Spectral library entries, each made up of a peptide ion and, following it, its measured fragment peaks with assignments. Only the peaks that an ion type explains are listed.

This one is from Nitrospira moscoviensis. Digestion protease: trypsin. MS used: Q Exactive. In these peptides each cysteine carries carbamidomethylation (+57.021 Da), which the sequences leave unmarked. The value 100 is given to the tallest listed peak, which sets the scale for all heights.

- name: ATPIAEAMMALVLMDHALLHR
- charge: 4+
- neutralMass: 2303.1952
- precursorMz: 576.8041
# m/z abundance assignment
173.09 46 b2+
175.09 16 int(AM-CO)
175.12 53 y1+
183.15 89 int(PI-CO)
185.13 32 int(IA)
185.16 56 int(LV-CO)
201.08 16 int(AE)
203.08 19 int(AM)
211.14 35 int(PI)
213.16 40 int(LV)
272.12 25 int(AEA)
282.18 35 int(PIA)
284.19 21 int(ALV)
312.18 30 y2+
316.17 22 int(MAL)
373.72 45 y6++
411.22 29 int(PIAE)
425.26 29 y3+
431.24 26 y7++
482.26 62 int(PIAEA)
496.76 43 y8++
538.34 32 y4+
553.30 100 y9++
602.83 67 y10++
609.38 61 y5+
613.30 53 int(PIAEAM)
659.38 28 y11++
694.89 31 y12++
746.44 76 y6+
861.46 52 y7+
992.50 57 y8+
1105.59 58 y9+
1204.65 29 y10+
Estimated confidence: 0.99